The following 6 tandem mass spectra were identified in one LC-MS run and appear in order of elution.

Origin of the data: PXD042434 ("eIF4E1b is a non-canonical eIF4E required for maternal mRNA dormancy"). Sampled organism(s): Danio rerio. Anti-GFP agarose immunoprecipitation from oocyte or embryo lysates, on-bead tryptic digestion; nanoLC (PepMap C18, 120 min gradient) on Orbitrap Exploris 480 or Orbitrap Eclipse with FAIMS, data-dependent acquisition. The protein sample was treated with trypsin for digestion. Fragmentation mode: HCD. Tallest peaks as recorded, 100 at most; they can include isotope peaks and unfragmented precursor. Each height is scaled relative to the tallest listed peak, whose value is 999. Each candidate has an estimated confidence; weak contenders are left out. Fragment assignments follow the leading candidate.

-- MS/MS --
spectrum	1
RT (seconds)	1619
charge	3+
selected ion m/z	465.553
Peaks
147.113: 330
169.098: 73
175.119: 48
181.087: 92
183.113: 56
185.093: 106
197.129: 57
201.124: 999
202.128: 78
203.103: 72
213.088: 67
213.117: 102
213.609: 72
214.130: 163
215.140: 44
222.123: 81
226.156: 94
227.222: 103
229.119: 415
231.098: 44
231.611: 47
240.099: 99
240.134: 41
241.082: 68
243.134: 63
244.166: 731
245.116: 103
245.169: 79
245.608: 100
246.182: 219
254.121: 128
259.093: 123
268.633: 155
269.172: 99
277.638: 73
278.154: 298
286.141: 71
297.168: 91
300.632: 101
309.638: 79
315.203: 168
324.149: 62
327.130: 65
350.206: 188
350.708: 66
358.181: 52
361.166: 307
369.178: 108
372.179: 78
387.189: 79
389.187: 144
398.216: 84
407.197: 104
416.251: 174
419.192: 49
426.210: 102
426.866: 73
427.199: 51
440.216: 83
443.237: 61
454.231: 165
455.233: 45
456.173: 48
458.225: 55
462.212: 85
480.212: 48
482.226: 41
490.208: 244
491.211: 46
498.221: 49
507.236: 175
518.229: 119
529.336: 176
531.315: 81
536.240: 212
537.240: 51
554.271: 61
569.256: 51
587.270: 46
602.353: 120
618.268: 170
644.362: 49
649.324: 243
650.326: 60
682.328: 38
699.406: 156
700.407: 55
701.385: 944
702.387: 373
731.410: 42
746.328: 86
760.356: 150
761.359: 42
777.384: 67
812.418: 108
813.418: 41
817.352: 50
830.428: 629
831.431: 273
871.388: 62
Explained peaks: 147.113 -> y1; 181.087 -> b3^2+; 214.130 -> b2; 245.608 -> b4^2+; 278.154 -> y2; 297.168 -> b3-CH4SO; 300.632 -> b5-H2O^2+; 309.638 -> b5^2+; 361.166 -> b3; 372.179 -> internal LEE; 389.187 -> y3-H2O; 407.197 -> y3; 426.210 -> b4-CH4SO; 462.212 -> a4; 490.208 -> b4; 491.211 -> b4 isotope; 518.229 -> y4-H2O; 536.240 -> y4; 537.240 -> y4 isotope; 554.271 -> b5-CH4SO; 618.268 -> b5; 649.324 -> y5; 650.326 -> y5 isotope; 682.328 -> b6-CH4SO; 746.328 -> b6; 760.356 -> y6-NH3; 761.359 -> y6-NH3 isotope; 777.384 -> y6
ID: RGM(+15.99)EQQLEEMK, probability 99%
Probably co-isolated: VEGDITAPK (2+, m/z 465.25): 229.119 -> b2; 244.166 -> y2; 286.141 -> b3; 315.203 -> y3; 416.251 -> y4; 529.336 -> y5; 644.362 -> y6; 701.385 -> y7; 830.428 -> y8

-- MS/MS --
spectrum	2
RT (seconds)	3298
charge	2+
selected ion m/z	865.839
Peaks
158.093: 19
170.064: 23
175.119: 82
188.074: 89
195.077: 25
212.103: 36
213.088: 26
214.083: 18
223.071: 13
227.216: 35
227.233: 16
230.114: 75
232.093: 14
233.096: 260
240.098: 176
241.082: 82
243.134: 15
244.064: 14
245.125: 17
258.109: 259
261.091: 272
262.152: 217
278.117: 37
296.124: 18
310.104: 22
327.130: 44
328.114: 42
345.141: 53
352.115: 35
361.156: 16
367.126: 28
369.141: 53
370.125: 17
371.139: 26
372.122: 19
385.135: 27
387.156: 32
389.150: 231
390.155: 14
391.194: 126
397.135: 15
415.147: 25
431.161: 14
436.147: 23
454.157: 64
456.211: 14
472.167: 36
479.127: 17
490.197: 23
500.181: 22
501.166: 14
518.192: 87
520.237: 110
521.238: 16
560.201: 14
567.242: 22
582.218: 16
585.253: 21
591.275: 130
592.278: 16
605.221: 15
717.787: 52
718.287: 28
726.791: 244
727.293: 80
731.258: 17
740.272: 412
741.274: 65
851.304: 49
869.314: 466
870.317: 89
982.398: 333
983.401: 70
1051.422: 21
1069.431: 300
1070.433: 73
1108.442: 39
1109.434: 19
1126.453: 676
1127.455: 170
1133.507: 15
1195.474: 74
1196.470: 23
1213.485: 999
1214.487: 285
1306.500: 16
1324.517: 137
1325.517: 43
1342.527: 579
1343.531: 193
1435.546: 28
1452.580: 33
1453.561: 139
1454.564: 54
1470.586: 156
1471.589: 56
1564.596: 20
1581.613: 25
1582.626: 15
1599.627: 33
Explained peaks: 158.093 -> y1-NH3; 175.119 -> y1; 214.083 -> internal SGS-H2O; 230.114 -> internal EQ-CO; 232.093 -> internal SGS; 233.096 -> a2; 240.098 -> internal EQ-H2O; 243.134 -> internal LE; 245.125 -> y2-NH3; 258.109 -> internal EQ; 261.091 -> b2; 262.152 -> y2; 327.130 -> internal QES-H2O; 345.141 -> internal QES; 361.156 -> a3; 371.139 -> b3-H2O; 372.122 -> b3-NH3; 389.150 -> b3; 390.155 -> b3 isotope; 391.194 -> y3; 479.127 -> internal EC[+45.9877]AE; 490.197 -> a4; 500.181 -> b4-H2O; 501.166 -> b4-NH3; 518.192 -> b4; 520.237 -> y4; 521.238 -> y4 isotope; 591.275 -> y5; 592.278 -> y5 isotope; 605.221 -> b5; 726.791 -> y13-H2O^2+; 727.293 -> y13-H2O^2+ isotope; 740.272 -> y6; 741.274 -> y6 isotope; 851.304 -> y7-H2O; 869.314 -> y7; 870.317 -> y7 isotope; 982.398 -> y8; 983.401 -> y8 isotope; 1051.422 -> y9-H2O; 1069.431 -> y9; 1070.433 -> y9 isotope; 1108.442 -> y10-H2O; 1126.453 -> y10; 1127.455 -> y10 isotope; 1195.474 -> y11-H2O; 1196.470 -> y11-H2O isotope; 1213.485 -> y11; 1214.487 -> y11 isotope; 1324.517 -> y12-H2O; 1325.517 -> y12-H2O isotope; 1342.527 -> y12; 1343.531 -> y12 isotope; 1452.580 -> y13-H2O; 1453.561 -> y13-NH3; 1454.564 -> y13-NH3 isotope; 1470.586 -> y13; 1471.589 -> y13 isotope; 1581.613 -> y14-H2O; 1582.626 -> y14-H2O isotope; 1599.627 -> y14
ID: MEQESGSLEC[+45.9877]AEESR, probability 90%

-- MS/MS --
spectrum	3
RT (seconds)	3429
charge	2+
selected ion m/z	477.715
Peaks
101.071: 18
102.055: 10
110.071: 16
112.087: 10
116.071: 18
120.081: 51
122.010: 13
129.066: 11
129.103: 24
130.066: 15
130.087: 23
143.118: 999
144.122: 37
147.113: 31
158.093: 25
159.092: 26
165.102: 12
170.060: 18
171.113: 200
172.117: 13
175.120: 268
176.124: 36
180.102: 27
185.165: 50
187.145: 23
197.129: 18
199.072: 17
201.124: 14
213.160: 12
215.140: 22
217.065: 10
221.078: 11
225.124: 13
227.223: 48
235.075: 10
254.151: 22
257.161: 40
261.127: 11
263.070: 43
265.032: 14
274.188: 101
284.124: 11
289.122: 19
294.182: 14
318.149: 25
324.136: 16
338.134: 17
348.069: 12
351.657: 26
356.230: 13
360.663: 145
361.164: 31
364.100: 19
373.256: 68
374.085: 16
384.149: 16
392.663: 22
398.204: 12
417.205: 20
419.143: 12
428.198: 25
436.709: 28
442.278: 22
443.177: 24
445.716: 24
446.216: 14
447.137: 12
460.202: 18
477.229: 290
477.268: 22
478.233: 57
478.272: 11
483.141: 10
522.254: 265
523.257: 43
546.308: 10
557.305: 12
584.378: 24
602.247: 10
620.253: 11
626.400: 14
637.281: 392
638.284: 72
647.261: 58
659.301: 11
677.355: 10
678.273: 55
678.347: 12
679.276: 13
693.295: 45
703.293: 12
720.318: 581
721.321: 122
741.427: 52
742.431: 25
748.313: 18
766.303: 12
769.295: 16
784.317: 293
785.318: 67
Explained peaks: 112.087 -> immonium R-NH3; 143.118 -> a2; 144.122 -> a2 isotope; 158.093 -> y1-NH3; 171.113 -> b2; 172.117 -> b2 isotope; 175.120 -> y1; 176.124 -> y1 isotope; 235.075 -> internal M[+15.9949]D-CO; 254.151 -> b3-CH4SO; 257.161 -> y2-NH3; 261.127 -> internal IM[+15.9949]; 263.070 -> internal M[+15.9949]D; 265.032 -> internal DC[+45.9877]; 274.188 -> y2; 318.149 -> b3; 356.230 -> y3-NH3; 360.663 -> y6-CH4SO^2+; 361.164 -> y6-CH4SO^2+ isotope; 364.100 -> internal DC[+45.9877]V; 373.256 -> y3; 384.149 -> y6-NH3^2+; 392.663 -> y6^2+; 445.716 -> precursor-CH4SO^2+; 446.216 -> precursor-CH4SO^2+ isotope; 522.254 -> y4; 523.257 -> y4 isotope; 620.253 -> y5-NH3; 637.281 -> y5; 638.284 -> y5 isotope; 720.318 -> y6-CH4SO; 721.321 -> y6-CH4SO isotope; 766.303 -> y6-H2O; 784.317 -> y6; 785.318 -> y6 isotope
ID: GIM[+15.9949]DC[+45.9877]VVR, probability 90%

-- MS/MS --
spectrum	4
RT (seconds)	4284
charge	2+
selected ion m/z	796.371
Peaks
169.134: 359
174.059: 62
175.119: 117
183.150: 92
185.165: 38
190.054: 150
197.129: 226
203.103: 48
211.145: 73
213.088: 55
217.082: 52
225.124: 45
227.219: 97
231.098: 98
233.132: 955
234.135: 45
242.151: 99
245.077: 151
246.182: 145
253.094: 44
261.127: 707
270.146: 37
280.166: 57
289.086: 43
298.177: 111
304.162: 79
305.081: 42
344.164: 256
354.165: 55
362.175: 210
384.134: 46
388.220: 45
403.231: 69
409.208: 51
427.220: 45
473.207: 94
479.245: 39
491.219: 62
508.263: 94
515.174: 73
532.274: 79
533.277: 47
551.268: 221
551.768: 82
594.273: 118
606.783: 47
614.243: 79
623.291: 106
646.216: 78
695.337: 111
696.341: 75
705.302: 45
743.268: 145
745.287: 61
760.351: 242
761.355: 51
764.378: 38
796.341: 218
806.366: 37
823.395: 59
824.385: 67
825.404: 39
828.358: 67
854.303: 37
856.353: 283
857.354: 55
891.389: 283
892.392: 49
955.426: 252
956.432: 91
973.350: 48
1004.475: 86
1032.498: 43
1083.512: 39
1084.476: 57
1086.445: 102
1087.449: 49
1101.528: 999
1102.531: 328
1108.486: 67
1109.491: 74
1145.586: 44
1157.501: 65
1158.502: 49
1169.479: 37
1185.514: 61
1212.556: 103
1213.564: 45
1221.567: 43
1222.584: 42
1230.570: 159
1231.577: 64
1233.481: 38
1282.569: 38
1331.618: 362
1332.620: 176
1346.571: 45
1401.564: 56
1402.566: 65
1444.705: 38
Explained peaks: 183.150 -> internal PI-CO; 197.129 -> b2-CH4SO; 203.103 -> internal TE-CO; 211.145 -> internal PI; 213.088 -> internal TE-H2O; 231.098 -> internal TE; 233.132 -> a2; 234.135 -> a2 isotope; 246.182 -> y2; 253.094 -> internal HD; 261.127 -> b2; 298.177 -> b3-CH4SO; 344.164 -> b3-H2O; 362.175 -> b3; 384.134 -> internal MHD; 427.220 -> b4-CH4SO; 473.207 -> b4-H2O; 479.245 -> internal PIMH; 491.219 -> b4; 508.263 -> y4; 515.174 -> internal HDC[+45.9877]I; 551.268 -> y9^2+; 551.768 -> y9^2+ isotope; 594.273 -> internal PIMHD; 606.783 -> y10-H2O^2+; 623.291 -> y5; 743.268 -> internal PIMHDC[+45.9877]; 760.351 -> y6; 761.355 -> y6 isotope; 764.378 -> precursor-CH4SO^2+; 891.389 -> y7; 892.392 -> y7 isotope; 1004.475 -> y8; 1083.512 -> y9-H2O; 1084.476 -> b9; 1101.528 -> y9; 1102.531 -> y9 isotope; 1169.479 -> b10-CH4SO; 1212.556 -> y10-H2O; 1213.564 -> y10-H2O isotope; 1230.570 -> y10; 1231.577 -> y10 isotope; 1233.481 -> b10; 1282.569 -> b11-CH4SO; 1331.618 -> y11; 1332.620 -> y11 isotope; 1346.571 -> b11; 1444.705 -> y12
ID: M[+15.9949]LTEPIMHDC[+45.9877]IVK, probability 90%

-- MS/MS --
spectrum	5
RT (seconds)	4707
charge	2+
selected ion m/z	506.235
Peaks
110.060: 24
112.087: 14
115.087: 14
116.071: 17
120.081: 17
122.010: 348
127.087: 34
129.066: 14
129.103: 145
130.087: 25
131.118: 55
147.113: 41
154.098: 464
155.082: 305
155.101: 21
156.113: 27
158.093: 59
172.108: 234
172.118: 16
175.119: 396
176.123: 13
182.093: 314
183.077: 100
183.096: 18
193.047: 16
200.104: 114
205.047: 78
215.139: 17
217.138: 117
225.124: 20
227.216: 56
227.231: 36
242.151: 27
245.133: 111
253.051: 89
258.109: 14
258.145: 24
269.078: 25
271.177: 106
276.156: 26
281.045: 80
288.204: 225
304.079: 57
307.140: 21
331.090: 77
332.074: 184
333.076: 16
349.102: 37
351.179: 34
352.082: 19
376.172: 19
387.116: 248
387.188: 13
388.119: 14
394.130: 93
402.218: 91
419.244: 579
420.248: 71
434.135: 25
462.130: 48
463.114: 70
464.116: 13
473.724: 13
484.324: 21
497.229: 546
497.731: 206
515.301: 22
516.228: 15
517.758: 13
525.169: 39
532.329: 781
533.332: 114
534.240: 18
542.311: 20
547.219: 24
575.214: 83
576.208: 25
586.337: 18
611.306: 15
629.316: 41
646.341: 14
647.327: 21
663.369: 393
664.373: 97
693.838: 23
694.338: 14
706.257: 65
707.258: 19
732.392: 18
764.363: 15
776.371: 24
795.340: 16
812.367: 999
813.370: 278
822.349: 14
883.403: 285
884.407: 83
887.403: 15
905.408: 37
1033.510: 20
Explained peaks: 112.087 -> immonium R-NH3; 158.093 -> y1-NH3; 172.108 -> a2; 175.119 -> y1; 176.123 -> y1 isotope; 182.093 -> b2-H2O; 183.077 -> b2-NH3; 183.096 -> b2-H2O isotope; 200.104 -> b2; 217.138 -> internal ML-CO; 245.133 -> internal ML; 253.051 -> internal C[+45.9877]M-CO; 271.177 -> y2-NH3; 281.045 -> internal C[+45.9877]M; 288.204 -> y2; 331.090 -> b3-H2O; 332.074 -> b3-NH3; 333.076 -> b3-NH3 isotope; 349.102 -> b3; 352.082 -> internal AC[+45.9877]M; 376.172 -> internal MLM; 394.130 -> internal C[+45.9877]ML; 402.218 -> y3-NH3; 419.244 -> y3; 420.248 -> y3 isotope; 462.130 -> b4-H2O; 463.114 -> b4-NH3; 464.116 -> b4-NH3 isotope; 497.229 -> precursor-H2O^2+; 497.731 -> precursor-H2O^2+ isotope; 515.301 -> y4-NH3; 525.169 -> internal C[+45.9877]MLM; 532.329 -> y4; 533.332 -> y4 isotope; 575.214 -> b5-H2O; 646.341 -> y5-NH3; 663.369 -> y5; 664.373 -> y5 isotope; 706.257 -> b6-H2O; 707.258 -> b6-H2O isotope; 795.340 -> y6-NH3; 812.367 -> y6; 813.370 -> y6 isotope; 883.403 -> y7; 884.407 -> y7 isotope
ID: QAC[+45.9877]MLMIR, probability 90%

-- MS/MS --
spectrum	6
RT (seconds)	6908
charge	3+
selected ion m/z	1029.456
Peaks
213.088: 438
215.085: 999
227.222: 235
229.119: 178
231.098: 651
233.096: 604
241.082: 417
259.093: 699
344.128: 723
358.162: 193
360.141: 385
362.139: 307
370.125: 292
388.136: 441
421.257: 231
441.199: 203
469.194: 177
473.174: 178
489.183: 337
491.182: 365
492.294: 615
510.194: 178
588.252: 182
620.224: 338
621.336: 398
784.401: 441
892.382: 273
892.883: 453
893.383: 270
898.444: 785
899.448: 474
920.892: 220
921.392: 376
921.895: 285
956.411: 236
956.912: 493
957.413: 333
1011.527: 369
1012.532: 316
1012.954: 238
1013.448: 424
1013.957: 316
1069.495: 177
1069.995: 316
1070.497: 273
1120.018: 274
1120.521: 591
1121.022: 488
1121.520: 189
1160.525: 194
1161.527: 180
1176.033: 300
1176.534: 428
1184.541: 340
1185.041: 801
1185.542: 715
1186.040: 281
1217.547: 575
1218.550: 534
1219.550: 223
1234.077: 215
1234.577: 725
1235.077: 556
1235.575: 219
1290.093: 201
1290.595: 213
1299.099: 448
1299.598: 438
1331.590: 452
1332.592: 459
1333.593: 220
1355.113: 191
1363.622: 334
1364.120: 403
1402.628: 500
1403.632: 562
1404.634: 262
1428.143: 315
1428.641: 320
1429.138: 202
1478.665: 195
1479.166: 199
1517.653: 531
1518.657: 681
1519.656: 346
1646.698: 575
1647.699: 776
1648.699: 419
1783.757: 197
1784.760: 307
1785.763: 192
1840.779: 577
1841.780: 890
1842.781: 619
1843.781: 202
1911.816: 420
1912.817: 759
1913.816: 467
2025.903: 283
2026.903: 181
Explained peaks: 213.088 -> internal TE-H2O; 215.085 -> b2-H2O; 229.119 -> internal EV; 231.098 -> internal TE; 233.096 -> b2; 241.082 -> internal EE-H2O; 259.093 -> internal EE; 344.128 -> b3-H2O; 358.162 -> internal EEV; 360.141 -> internal TEE; 362.139 -> b3; 370.125 -> internal EEE-H2O; 388.136 -> internal EEE; 421.257 -> y3; 473.174 -> b4-H2O; 489.183 -> internal TEEE; 491.182 -> b4; 492.294 -> y4; 620.224 -> b5; 621.336 -> y5; 784.401 -> y6; 892.382 -> y15^2+; 892.883 -> y15^2+ isotope; 893.383 -> y15^2+ 2nd isotope; 898.444 -> y7; 899.448 -> y7 isotope; 920.892 -> y16^2+; 921.392 -> y16^2+ isotope; 921.895 -> y16^2+ 2nd isotope; 956.411 -> y17^2+; 956.912 -> y17^2+ isotope; 957.413 -> y17^2+ 2nd isotope; 1011.527 -> y8; 1012.532 -> y8 isotope; 1012.954 -> y18^2+; 1013.448 -> y18^2+ isotope; 1013.957 -> y18^2+ 2nd isotope; 1069.495 -> y19^2+; 1069.995 -> y19^2+ isotope; 1070.497 -> y19^2+ 2nd isotope; 1120.018 -> y20^2+; 1120.521 -> y20^2+ isotope; 1121.022 -> y20^2+ 2nd isotope; 1121.520 -> y20^2+ 3rd isotope; 1160.525 -> y9; 1161.527 -> y9 isotope; 1176.033 -> y21-NH3^2+; 1176.534 -> y21-NH3^2+ isotope; 1184.541 -> y21^2+; 1185.041 -> y21^2+ isotope; 1185.542 -> y21^2+ 2nd isotope; 1186.040 -> y21^2+ 3rd isotope; 1217.547 -> y10; 1218.550 -> y10 isotope; 1219.550 -> y10 2nd isotope; 1234.077 -> y22^2+; 1290.093 -> y23-NH3^2+; 1290.595 -> y23-NH3^2+ isotope; 1331.590 -> y11; 1332.592 -> y11 isotope; 1333.593 -> y11 2nd isotope; 1402.628 -> y12; 1403.632 -> y12 isotope; 1404.634 -> y12 2nd isotope; 1517.653 -> y13; 1518.657 -> y13 isotope; 1519.656 -> y13 2nd isotope; 1646.698 -> y14; 1647.699 -> y14 isotope; 1648.699 -> y14 2nd isotope; 1783.757 -> y15; 1784.760 -> y15 isotope; 1785.763 -> y15 2nd isotope; 1840.779 -> y16; 1841.780 -> y16 isotope; 1842.781 -> y16 2nd isotope; 1843.781 -> y16 3rd isotope; 1911.816 -> y17; 1912.817 -> y17 isotope; 1913.816 -> y17 2nd isotope
ID: MTEEEVETLLAGHEDANGC[+45.9877]INYEAFVR, probability 90%